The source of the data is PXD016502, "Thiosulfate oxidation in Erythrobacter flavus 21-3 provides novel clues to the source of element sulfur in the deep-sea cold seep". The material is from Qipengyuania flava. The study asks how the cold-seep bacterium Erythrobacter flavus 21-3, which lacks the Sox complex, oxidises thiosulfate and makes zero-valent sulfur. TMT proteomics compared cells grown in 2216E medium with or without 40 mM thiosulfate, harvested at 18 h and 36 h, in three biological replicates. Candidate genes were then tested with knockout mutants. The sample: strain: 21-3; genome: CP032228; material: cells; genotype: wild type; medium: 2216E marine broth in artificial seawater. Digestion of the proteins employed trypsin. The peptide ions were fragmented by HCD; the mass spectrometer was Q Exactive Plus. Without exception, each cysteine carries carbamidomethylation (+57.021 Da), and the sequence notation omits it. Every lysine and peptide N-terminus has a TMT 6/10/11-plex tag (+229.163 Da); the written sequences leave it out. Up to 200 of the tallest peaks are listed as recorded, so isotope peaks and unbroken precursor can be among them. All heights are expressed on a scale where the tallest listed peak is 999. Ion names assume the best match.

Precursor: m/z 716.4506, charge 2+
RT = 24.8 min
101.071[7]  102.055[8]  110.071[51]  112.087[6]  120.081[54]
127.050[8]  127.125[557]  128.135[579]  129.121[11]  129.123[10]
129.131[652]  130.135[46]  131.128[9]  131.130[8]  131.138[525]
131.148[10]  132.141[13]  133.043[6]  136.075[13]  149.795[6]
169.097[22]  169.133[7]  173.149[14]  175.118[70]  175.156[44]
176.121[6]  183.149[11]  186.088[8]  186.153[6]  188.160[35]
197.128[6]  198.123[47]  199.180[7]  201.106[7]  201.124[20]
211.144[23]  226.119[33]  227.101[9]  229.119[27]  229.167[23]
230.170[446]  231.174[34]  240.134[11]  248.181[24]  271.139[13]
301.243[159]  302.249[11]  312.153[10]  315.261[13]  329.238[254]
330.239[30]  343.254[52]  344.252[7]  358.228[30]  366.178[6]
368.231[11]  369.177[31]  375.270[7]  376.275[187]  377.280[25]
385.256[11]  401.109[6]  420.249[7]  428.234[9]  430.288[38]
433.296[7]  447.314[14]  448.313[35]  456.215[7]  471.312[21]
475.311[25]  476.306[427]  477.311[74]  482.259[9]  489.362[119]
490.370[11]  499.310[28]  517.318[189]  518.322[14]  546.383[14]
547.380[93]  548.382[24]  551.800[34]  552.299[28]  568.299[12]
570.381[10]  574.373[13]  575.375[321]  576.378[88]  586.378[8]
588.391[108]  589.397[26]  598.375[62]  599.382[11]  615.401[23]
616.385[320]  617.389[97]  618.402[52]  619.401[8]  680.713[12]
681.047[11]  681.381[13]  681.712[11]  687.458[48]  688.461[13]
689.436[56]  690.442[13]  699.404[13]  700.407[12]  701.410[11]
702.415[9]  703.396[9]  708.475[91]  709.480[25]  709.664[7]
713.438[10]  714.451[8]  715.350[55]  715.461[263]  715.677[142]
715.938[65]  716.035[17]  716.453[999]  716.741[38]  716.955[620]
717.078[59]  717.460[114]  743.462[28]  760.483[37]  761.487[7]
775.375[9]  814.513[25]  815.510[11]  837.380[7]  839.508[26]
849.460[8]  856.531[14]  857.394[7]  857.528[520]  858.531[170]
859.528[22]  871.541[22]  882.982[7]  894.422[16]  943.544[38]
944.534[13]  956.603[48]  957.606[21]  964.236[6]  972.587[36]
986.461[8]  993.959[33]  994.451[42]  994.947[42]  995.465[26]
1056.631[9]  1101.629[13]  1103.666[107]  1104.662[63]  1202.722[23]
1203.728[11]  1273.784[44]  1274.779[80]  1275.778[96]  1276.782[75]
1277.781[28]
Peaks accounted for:
376.275 → y1+
489.362 → y2+
618.402 → y3+
689.436 → y4+
760.483 → y5+
857.528 → y6+
956.603 → y7+
1103.666 → y8+
329.238 → b1+
476.306 → b2+
575.375 → b3+
743.462 → b5+
943.544 → b7+
1056.631 → b8+
301.243 → a1+
448.313 → a2+
547.380 → a3+
716.453 → p++
169.097 → internal PA
169.133 → internal VP-CO
197.128 → internal VP
240.134 → internal PAA
369.177 → internal PAAE
482.259 → internal PAAEL
102.055 → E immonium
120.081 → F immonium
230.170 → cleaved tag
127.125 → tag reporter
128.135 → tag reporter
129.131 → tag reporter
130.135 → tag reporter
131.130 → tag reporter
131.138 → tag reporter
131.148 → tag reporter
132.141 → tag reporter isotope
231.174 → cleaved tag isotope
302.249 → a1+ isotope
330.239 → b1+ isotope
377.280 → y1+ isotope
477.311 → b2+ isotope
490.370 → y2+ isotope
548.382 → a3+ isotope
576.378 → b3+ isotope
619.401 → y3+ isotope
690.442 → y4+ isotope
716.955 → p++ isotope
717.460 → p++ 2nd isotope
761.487 → y5+ isotope
858.531 → y6+ isotope
859.528 → y6+ 2nd isotope
957.606 → y7+ isotope
1104.662 → y8+ isotope
Best hit: VFVPAAELK
Estimated confidence: near certain, 99%
Formula: C63[13C]8H116N12[15N]2O16
Monoisotopic mass: 1430.8903 Da
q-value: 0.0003
Protein's organism: Qipengyuania flava
Order not fixed by the main ion series: none